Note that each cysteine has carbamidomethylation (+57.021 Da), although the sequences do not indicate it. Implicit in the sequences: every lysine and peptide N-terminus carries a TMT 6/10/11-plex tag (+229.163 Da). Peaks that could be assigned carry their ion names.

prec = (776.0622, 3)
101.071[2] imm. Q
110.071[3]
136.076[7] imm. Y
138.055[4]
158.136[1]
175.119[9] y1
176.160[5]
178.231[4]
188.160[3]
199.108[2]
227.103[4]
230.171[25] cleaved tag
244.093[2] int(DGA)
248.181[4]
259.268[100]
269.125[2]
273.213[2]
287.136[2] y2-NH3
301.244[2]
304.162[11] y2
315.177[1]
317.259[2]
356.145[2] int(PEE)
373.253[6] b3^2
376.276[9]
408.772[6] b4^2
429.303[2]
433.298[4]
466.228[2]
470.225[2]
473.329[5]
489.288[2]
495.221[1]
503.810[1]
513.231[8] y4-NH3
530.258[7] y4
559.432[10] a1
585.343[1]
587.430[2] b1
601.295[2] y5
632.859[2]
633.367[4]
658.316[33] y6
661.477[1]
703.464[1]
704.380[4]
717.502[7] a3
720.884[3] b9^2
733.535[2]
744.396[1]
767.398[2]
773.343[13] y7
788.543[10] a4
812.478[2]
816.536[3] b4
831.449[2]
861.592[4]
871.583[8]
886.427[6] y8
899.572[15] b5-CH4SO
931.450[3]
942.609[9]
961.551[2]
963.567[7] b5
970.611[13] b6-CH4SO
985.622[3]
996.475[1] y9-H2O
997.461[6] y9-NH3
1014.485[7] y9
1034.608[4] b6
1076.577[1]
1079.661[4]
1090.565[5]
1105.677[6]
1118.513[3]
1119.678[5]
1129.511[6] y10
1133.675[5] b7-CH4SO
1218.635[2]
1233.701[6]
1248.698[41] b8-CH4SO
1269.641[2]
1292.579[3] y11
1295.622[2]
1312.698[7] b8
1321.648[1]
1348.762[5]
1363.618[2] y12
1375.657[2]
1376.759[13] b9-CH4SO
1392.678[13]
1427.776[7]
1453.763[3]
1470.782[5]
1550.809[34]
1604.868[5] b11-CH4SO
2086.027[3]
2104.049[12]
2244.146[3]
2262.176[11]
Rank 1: KGTAM[Oxidation]AYDQIDGAPEER
Estimated probability: 0.99
Formula: C93[13C]8H162N24[15N]2O34S | Precursor error: -1.2 ppm | Intensity explained: 47% | Bond coverage: 14 of 16 | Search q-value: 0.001 | Protein's organism: Bacillus subtilis | Termini: one end was not made by the enzyme | Residues whose order the peaks leave open: G2-T3, P14-E15

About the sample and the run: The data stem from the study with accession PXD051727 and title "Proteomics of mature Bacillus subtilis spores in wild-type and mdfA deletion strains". The sample derives from Bacillus subtilis PY79. Sample details: strain: PY79; material: mature spores; extract: high pH reversed-phase peptide fraction; fraction: 2. The proteins underwent trypsin digestion. MS instrument: Orbitrap Fusion.